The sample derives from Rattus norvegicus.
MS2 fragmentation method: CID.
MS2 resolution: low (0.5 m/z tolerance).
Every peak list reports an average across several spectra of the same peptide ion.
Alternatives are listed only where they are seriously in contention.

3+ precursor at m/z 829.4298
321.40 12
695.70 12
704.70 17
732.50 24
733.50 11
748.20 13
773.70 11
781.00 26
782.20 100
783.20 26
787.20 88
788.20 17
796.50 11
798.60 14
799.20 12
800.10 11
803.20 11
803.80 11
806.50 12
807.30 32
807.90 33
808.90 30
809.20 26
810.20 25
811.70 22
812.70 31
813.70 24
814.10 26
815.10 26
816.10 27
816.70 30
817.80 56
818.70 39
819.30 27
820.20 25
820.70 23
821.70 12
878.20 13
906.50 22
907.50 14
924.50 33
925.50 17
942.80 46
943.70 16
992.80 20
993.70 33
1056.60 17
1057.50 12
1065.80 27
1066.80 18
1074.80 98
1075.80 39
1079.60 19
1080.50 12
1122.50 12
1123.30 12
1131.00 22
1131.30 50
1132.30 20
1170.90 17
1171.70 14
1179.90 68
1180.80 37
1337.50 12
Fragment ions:
ion	m/z
y6	732.50
y9 +SFL	1079.60
y11 +EE	1337.50
y13++ +PK	782.20
y16++ +PSH	942.80
y18++ +YT	1074.80
y19++ +I	1131.30
y20++ +P	1179.90
b8	924.50
b12++	704.70
b13++ +S	748.20
b15++ +FL	878.20
b8-H2O	906.50
b14-H2O++	812.70
b18-H2O++	1056.60
b20+++ or y20-H2O+++	781.00
b7 or y20+++	787.20
b18++ or y18-H2O++	1065.80
b20++ or y20-H2O++	1170.90
b8 13C	925.50
y9 13C	1080.50
First choice: KPIYTPSHPKEESFLSQC(cam)PIK
Conf.: 0.99
Other candidates: none in contention
Formula: C113H176N28O33S
Monoisotopic mass: 2485.2675 Da
Protein match: Ectonucleotide pyrophosphatase/phosphodiesterase family member 1 (Enpp1, Q924C3)
Position in protein: 579-599
Protein's organism: Rattus norvegicus
Residues whose order the peaks leave open: Y4-T5, P6-H8, P9-K10, F14-L15, S16-K21